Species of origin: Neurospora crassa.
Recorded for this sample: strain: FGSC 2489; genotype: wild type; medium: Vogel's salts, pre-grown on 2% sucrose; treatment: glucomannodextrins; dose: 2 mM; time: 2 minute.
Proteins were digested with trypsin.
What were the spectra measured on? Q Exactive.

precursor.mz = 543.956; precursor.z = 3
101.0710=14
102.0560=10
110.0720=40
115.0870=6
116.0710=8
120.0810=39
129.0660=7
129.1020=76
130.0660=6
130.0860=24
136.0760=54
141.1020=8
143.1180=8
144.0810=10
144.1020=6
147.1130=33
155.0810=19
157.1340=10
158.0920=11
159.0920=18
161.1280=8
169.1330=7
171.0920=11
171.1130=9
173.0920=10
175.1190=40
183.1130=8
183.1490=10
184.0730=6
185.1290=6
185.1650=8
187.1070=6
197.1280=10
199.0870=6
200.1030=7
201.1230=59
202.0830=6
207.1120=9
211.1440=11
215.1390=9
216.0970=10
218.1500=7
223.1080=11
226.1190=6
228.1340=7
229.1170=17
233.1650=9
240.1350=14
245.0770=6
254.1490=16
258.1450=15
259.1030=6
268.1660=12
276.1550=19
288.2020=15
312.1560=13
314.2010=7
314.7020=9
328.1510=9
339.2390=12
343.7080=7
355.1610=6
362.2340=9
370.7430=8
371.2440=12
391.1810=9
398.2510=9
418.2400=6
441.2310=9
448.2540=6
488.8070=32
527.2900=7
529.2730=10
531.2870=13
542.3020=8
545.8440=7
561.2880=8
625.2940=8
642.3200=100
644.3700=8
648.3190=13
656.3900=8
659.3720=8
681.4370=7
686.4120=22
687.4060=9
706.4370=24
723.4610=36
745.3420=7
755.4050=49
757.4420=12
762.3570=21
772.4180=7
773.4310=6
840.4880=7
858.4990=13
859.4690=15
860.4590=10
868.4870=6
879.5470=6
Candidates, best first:
1. RLQEDLINSGLDEK - very strong, 99%
Chemical formula: C68H116N20O26
Monoisotopic mass: 1628.8370 Da
Share of listed intensity explained: 31%
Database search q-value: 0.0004
From protein: Uncharacterized protein (NCU02972, Q1K949)
Residues: 580-593
Precursor neutral mass: 1628.846 Da
Order taken from the database: R1-Q3, G10-L11
Assignments: 642.32 is b5, 129.10 is y1-18, 755.41 is b6, 147.11 is y1, 130.09 is y1-17, 762.36 is y7, 276.16 is y2, 258.15 is y2-18, 101.07 is immonium Q, 648.32 is y6, 102.06 is immonium E, 398.25 is b3, 391.18 is y3, 561.29 is y5, 625.29 is b5-17, 745.34 is y7-17, 527.29 is b4, 840.49 is a7, 868.49 is b7, 259.10 is int. NSG, 130.07 is y2-17(2+)